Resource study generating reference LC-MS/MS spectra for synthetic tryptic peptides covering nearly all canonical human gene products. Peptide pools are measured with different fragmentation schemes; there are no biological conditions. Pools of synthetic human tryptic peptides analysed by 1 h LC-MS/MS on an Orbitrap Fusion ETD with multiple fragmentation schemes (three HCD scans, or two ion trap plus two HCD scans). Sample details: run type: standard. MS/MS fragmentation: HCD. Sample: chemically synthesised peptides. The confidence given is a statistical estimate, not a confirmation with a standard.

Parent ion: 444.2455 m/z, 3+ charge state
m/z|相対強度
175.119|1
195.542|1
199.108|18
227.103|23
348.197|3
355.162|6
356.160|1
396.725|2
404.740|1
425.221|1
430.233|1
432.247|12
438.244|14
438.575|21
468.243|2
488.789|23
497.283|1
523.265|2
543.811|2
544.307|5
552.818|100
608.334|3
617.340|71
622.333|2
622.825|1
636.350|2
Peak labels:
175.119	y1
523.265	y4
636.350	y5
396.725	y6++
432.247	y7++
488.789	y8++
552.818	y9++
617.340	y10++
227.103	b2
355.162	b3
468.243	b4
348.197	b6++
404.740	b7++
497.283	b9++
544.307	y9-NH3++
608.334	y10-H2O++
199.108	a2
438.244	prec-H2O+++
438.575	prec-NH3+++
Candidate: PEQLARLGQYR, 0.99
PTMs: none; Formula: C58H95N19O17; Monoisotopic mass: 1329.7153 Da; Share of listed intensity explained: 97%